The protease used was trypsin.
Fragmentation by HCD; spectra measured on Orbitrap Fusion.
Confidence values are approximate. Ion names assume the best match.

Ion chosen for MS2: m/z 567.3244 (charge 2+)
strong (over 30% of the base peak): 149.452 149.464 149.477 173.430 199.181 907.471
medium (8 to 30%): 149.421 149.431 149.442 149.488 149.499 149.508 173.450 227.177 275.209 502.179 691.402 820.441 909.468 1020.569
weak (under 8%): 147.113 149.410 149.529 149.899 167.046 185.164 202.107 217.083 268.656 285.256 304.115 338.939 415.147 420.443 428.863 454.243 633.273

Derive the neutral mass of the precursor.
Neutral mass = 2 × (m/z − 1.00728) = 1132.634 Da.

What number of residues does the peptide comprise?
10 amino acid residues.

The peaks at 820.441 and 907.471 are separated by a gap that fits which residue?
Gap of 87.030 observed, consistent with residue mass 87.032 for serine (S).

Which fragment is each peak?
147.11 -> y1+ | 275.21 -> y2+ | 691.40 -> y6+ | 820.44 -> y7+ | 907.47 -> y8+ | 454.24 -> y8++ | 1020.57 -> y9+ | 227.18 -> b2+ | 199.18 -> a2+ | 217.08 -> SE internal | 304.12 -> SES internal

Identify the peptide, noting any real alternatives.
ILSESESIKK
Probability correct: 0.99

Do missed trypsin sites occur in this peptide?
The enzyme failed to cut after K9, giving a count of 1.

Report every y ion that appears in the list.
y1, y2, y6, y7, y8 and y9.

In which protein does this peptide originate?
Conjugative transposon protein Tn1549-like, CTn2-Orf17 (CD630_04220, Q188L3), residues 256 to 265.

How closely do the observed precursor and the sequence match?
Theoretical m/z 567.3243; mass error +0.3 ppm.